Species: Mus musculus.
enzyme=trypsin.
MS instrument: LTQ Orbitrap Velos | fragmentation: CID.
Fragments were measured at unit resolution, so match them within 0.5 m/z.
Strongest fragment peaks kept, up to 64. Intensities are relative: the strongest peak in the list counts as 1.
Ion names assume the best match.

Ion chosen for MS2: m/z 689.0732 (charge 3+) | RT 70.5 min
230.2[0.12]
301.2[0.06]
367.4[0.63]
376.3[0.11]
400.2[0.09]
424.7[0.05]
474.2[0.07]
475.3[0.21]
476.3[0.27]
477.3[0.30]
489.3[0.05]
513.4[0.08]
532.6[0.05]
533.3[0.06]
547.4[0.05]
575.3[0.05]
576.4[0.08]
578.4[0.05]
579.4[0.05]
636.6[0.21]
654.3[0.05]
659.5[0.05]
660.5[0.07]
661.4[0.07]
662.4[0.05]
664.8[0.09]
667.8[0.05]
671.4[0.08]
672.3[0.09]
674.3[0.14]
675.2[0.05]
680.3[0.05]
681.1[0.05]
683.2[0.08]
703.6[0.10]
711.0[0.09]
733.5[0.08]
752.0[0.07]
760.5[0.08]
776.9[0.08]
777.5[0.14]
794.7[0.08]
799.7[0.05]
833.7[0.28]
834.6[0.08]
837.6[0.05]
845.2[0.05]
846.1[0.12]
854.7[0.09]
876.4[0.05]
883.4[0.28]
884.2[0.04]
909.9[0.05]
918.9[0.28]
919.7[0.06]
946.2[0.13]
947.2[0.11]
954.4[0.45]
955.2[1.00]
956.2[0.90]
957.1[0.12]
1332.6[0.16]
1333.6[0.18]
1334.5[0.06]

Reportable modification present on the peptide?
Yes, list a TMT 6/10/11-plex tag on the N-terminus, N-ethylmaleimide on C5, a TMT 6/10/11-plex tag on K10 and a TMT 6/10/11-plex tag on K11.

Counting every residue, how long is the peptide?
Residues: 11.

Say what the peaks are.
y1+ +K[TMT6plex]: 376.3
y2+ +K[TMT6plex]: 733.5
y2++: 367.4
y4++ +ED: 489.3
y7++ +C[Nethylmaleimide]LS: 703.6
y8++ +F: 776.9
y9++ +L: 833.7
y10++ +V: 883.4
b1+ +[TMT6plex]-A: 301.2
b2+ +V: 400.2
b3+ +L: 513.4
b4+ +F: 660.5
b9+: 1332.6
precursor-H2O+++: 683.2

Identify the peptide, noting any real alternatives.
[TMT6plex]-AVLFC[Nethylmaleimide]LSEDK[TMT6plex]K[TMT6plex] (99%)

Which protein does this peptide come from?
Cofilin-1 (Cfl1, P18760), residues 35 to 45.

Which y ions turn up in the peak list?
y1, y2, y4, y7, y8, y9 and y10.

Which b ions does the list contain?
b1, b2, b3, b4 and b9.